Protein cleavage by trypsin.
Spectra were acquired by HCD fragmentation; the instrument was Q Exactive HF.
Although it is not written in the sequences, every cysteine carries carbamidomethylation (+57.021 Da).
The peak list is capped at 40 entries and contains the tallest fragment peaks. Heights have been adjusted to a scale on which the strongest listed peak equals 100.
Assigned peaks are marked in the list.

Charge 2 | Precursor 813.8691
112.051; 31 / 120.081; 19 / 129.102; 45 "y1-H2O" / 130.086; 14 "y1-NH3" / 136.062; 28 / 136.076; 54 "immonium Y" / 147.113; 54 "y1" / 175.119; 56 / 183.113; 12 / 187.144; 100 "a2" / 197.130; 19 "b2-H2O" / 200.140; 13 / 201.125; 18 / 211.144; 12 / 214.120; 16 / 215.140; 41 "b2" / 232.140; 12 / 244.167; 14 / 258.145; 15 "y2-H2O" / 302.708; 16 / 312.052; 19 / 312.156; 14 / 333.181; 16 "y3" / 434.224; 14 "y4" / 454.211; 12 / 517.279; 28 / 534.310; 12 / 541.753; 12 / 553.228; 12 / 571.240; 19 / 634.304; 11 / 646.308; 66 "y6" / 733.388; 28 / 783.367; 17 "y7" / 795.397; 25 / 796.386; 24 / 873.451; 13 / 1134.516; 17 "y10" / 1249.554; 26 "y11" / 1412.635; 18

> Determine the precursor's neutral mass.
1625.724 Da [(m/z − 1.00728) × 2].

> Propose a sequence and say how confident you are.
TLYDSTYHPDTGEK
Assignment confidence: 99%

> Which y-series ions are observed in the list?
y1, y3, y4, y6, y7, y10 and y11.